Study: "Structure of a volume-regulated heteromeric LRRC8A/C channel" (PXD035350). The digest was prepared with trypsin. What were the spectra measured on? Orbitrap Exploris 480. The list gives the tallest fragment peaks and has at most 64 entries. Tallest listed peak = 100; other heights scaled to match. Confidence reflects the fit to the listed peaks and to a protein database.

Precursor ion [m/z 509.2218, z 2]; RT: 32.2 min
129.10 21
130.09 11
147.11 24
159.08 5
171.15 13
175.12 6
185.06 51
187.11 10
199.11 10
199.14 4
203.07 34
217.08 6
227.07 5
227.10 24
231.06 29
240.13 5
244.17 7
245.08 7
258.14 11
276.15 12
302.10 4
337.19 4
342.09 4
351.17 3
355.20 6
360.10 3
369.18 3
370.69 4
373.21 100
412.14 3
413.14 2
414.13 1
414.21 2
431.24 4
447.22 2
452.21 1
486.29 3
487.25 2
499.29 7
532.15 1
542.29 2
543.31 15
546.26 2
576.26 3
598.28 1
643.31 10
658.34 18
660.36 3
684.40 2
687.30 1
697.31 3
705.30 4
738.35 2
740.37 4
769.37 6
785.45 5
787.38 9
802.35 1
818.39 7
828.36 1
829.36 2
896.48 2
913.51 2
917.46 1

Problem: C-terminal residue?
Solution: Lysine, K.

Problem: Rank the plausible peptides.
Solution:
1. DDEDGLPEK | 0.99

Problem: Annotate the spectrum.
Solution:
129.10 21 y1-H2O
130.09 11 y1-NH3
147.11 24 y1
159.08 5 ?
171.15 13 ?
175.12 6 ?
185.06 51 ?
187.11 10 ?
199.11 10 PE-CO internal
199.14 4 ?
203.07 34 a2
217.08 6 DE-CO internal
227.07 5 DE-H2O internal
227.10 24 PE internal
231.06 29 b2
240.13 5 ?
244.17 7 ?
245.08 7 DE internal
258.14 11 y2-H2O
276.15 12 y2
302.10 4 EDG internal
337.19 4 ?
342.09 4 b3-H2O
351.17 3 ?
355.20 6 y3-H2O
360.10 3 b3
369.18 3 ?
370.69 4 ?
373.21 100 y3
412.14 3 ?
413.14 2 ?
414.13 1 ?
414.21 2 ?
431.24 4 ?
447.22 2 ?
452.21 1 ?
486.29 3 y4
487.25 2 ?
499.29 7 ?
532.15 1 b5
542.29 2 ?
543.31 15 y5
546.26 2 ?
576.26 3 ?
598.28 1 ?
643.31 10 ?
658.34 18 y6
660.36 3 ?
684.40 2 ?
687.30 1 ?
697.31 3 ?
705.30 4 ?
738.35 2 ?
740.37 4 ?
769.37 6 y7-H2O
785.45 5 ?
787.38 9 y7
802.35 1 ?
818.39 7 ?
828.36 1 ?
829.36 2 ?
896.48 2 ?
913.51 2 ?
917.46 1 ?

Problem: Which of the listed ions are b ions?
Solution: b2, b3 and b5.

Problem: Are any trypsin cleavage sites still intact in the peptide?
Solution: The peptide contains none.

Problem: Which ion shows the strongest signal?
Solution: m/z: 373.21 | Ion: y3 | Description: the last 3 residues (PEK), charge 1+